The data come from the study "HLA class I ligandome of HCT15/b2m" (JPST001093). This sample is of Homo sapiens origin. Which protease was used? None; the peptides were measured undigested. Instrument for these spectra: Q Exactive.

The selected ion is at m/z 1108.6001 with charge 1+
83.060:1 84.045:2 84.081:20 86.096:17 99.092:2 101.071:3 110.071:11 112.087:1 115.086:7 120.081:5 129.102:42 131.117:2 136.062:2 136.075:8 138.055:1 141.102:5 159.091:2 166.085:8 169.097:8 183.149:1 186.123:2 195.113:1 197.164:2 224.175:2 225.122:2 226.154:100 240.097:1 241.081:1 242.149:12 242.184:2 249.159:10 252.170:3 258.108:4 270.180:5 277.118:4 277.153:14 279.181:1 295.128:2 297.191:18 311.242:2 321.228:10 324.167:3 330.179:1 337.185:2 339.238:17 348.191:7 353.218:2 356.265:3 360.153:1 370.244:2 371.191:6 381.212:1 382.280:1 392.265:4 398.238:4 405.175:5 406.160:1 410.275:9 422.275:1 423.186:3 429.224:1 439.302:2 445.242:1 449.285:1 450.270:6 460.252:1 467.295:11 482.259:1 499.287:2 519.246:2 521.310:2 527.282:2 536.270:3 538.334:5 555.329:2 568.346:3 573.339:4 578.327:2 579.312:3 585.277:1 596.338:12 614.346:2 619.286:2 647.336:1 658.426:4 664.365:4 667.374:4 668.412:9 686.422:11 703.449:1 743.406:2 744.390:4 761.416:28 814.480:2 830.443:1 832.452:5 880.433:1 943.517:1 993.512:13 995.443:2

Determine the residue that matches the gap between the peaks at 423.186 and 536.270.
The step is 113.084; leucine or isoleucine (L/I) has residue mass 113.084 and matches it.

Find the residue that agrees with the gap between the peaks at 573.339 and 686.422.
The two peaks differ by 113.083; this matches leucine or isoleucine (L/I), residue mass 113.084.

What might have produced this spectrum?
IYAPKLQEF (99%)

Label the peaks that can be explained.
84.045 immonium E-H2O, 84.081 immonium K-NH3, 86.096 immonium L/I, 101.071 immonium Q, 120.081 immonium F, 136.075 immonium Y, 166.085 y1, 249.159 a2, 277.118 y2-H2O, 277.153 b2, 295.128 y2, 297.191 int. APK, 339.238 int. PKL, 348.191 b3, 370.244 int. KLQ, 371.191 int. LQE, 405.175 y3-H2O, 410.275 int. APKL, 423.186 y3, 445.242 b4, 460.252 int. YAPK, 467.295 int. PKLQ, 499.287 int. KLQE, 519.246 y4-NH3, 536.270 y4, 555.329 b5-H2O, 573.339 b5, 596.338 int. PKLQE, 647.336 y5-NH3, 658.426 a6, 664.365 y5, 668.412 b6-H2O, 686.422 b6, 743.406 y6-H2O, 744.390 y6-NH3, 761.416 y6, 814.480 b7, 832.452 y7, 943.517 b8

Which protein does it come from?
G1/S-specific cyclin-E2 (CCNE2, O96020), residues 202 to 210.